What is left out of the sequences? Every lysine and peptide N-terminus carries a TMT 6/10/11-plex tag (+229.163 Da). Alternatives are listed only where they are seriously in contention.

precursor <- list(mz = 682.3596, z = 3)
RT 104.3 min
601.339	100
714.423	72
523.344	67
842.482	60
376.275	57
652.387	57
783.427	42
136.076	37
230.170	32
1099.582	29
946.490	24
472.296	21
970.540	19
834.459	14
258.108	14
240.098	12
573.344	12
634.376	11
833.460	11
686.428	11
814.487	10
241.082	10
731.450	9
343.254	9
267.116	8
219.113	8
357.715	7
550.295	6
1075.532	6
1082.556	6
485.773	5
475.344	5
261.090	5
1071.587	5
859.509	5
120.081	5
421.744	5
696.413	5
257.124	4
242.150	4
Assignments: 601.339 = b3 | 714.423 = b4 | 523.344 = y2 | 842.482 = b5 | 376.275 = y1 | 652.387 = y3 | 783.427 = y4 | 136.076 = Imm-Y | 230.170 = tag ion | 1099.582 = b7 | 946.490 = y5 | 472.296 = b2 | 970.540 = b6 | 258.108 = int(QE) | 240.098 = int(QE-H2O) | 573.344 = a3 | 634.376 = y3-H2O | 686.428 = a4 | 814.487 = a5 | 343.254 = b1 | 1075.532 = y6 | 1082.556 = b7-NH3 | 261.090 = int(ME) | 1071.587 = a7 | 120.081 = Imm-F | 696.413 = b4-H2O | 257.124 = int(QQ) | 242.150 = int(LQ)
Putative IDs: {"LEELQQEYMEFK": "99%"}
Elemental formula: C87[13C]8H147N17[15N]2O28S
Monoisotopic mass: 2044.0593 Da
Error: -1.1 ppm
Explained intensity: 89%

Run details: The sample originates from Drosophila melanogaster. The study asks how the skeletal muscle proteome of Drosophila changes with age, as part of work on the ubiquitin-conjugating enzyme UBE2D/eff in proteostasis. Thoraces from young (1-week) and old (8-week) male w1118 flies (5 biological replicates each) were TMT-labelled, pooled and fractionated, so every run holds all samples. The sample: run type: fraction series; strain: w1118; material: thorax (skeletal muscle), male; mixed conditions: age 1 week and 8 weeks; fraction: 14. The protein sample was treated with trypsin for digestion. The spectra come from Orbitrap Fusion, and fragmentation was by HCD.